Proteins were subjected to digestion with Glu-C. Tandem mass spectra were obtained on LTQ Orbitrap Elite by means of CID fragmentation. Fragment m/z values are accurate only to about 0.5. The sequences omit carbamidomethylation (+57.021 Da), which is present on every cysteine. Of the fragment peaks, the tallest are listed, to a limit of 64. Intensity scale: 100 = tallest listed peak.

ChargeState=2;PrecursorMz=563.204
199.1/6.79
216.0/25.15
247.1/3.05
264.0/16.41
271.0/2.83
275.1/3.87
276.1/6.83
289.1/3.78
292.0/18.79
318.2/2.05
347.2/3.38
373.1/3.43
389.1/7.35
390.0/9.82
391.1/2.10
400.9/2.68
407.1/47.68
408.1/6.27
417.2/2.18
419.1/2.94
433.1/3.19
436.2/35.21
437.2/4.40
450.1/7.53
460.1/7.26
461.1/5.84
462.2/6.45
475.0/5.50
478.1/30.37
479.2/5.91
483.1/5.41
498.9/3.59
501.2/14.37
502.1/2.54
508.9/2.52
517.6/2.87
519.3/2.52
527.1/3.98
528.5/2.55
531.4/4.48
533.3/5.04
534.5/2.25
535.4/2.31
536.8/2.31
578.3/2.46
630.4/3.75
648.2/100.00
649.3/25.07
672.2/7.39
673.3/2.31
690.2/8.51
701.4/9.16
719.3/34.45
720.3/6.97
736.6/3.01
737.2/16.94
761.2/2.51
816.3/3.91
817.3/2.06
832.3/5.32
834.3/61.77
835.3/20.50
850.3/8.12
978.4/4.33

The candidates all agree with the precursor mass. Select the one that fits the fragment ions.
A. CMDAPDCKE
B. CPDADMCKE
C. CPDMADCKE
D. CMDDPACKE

Candidate A, CMDAPDCKE. Matched b and y ions stand at 13 for A, 7 for B, 7 for C and 11 for D.

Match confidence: secure
Matched peaks:
- y5, 648.2
- y7, 834.3
- b3, 407.1
- y3, 436.2
- y6, 719.3
- b4, 478.1
- y5 isotope, 649.3
- y7 isotope, 835.3
- b2, 292.0
- a2, 264.0
- b3-NH3, 390.0
- y6-H2O, 701.4
- b6, 690.2
- b7, 850.3
- b6-H2O, 672.2
- b3-H2O, 389.1
- b4-H2O, 460.1
- y6 isotope, 720.3
- y2, 276.1
- b3 isotope, 408.1
- b4 isotope, 479.2
- b7-H2O, 832.3
- y3 isotope, 437.2
- b8, 978.4
- y7-H2O, 816.3
- y3-NH3, 419.1
- b6-H2O isotope, 673.3
- b3-NH3 isotope, 391.1